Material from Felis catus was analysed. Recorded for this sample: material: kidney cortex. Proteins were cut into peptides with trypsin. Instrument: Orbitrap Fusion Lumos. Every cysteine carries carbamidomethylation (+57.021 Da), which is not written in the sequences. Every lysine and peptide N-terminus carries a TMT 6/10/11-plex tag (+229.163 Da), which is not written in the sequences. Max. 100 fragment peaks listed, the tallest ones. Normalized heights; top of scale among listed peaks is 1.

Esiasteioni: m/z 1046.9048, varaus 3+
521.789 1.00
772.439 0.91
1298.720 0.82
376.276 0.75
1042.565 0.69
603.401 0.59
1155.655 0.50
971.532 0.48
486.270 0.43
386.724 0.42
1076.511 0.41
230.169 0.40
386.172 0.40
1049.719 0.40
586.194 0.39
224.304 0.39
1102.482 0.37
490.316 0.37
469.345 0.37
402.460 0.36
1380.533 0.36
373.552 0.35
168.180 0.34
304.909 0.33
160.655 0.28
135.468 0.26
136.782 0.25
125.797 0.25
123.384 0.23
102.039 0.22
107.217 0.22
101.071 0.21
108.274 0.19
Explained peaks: 101.071 is imm. Q | 230.169 is whole tag | 376.276 is y1 | 490.316 is y2 | 603.401 is y3 | 772.439 is b6 | 971.532 is b8 | 1042.565 is b9 | 1155.655 is b10 | 1298.720 is y10
Peptide candidates:
  TAGALEAQALVEQESLPGDQAQVLNK (90%)
Modifications: only the fixed ones | Elemental formula: C130[13C]8H230N34[15N]2O46 | Monoisotopic mass: 3137.6974 Da | Mass error: -1.5 ppm | Bonds covered: 8 of 25 | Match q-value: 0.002 | Order not fixed by the main ion series: T1-E6, A7-Q8, V11-L16, P17-V23